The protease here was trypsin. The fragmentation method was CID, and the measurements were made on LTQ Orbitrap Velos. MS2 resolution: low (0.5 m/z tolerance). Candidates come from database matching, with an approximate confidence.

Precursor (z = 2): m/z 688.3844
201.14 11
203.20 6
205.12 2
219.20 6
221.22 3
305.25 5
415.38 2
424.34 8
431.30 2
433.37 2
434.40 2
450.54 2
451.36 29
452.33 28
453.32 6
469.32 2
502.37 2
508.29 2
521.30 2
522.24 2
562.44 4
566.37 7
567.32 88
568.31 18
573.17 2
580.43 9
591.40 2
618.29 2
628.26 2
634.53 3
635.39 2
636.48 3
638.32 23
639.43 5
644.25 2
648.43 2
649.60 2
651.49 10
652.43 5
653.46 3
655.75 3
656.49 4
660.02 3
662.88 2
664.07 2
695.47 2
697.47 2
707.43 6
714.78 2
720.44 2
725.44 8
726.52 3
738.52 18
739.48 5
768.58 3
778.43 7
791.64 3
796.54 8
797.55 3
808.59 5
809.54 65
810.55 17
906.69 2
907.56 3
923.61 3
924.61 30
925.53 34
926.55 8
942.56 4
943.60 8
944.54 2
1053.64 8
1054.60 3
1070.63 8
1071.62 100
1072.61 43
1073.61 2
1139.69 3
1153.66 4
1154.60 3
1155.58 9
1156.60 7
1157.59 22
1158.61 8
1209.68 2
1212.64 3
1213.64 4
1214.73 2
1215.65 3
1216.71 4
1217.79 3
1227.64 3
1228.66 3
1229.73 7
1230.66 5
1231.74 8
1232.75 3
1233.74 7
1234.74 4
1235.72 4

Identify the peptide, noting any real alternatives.
(+304.21)-FDASAEK(+304.21)
Probability: 0.99

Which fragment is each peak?
567.32: b2
809.54: y5
925.53: b6
924.61: y6
451.36: y1
452.33: b1
638.32: b3
738.52: y4
568.31: b2 isotope
810.55: y5 isotope
651.49: y3
580.43: y2
424.34: a1
926.55: b6 isotope
796.54: b5
725.44: b4
778.43: b5-H2O
707.43: b4-H2O
453.32: b1 isotope
639.43: b3 isotope
652.43: y3 isotope
739.48: y4 isotope
562.44: y2-H2O
634.53: y3-NH3
797.55: b5 isotope
726.52: b4 isotope
433.37: y1-H2O
720.44: y4-H2O
697.47: a4

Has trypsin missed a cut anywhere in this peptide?
No, none.

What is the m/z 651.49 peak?
Ion y3 is the peak at m/z 651.49: the last 3 residues (AEK), charge 1+.

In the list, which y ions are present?
y1, y2, y3, y4, y5 and y6.

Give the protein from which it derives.
Marker of proliferation Ki-67 (Mki67, D4A0Y6, Rattus norvegicus), residues 2979 to 2985 (shared; other genes: 1).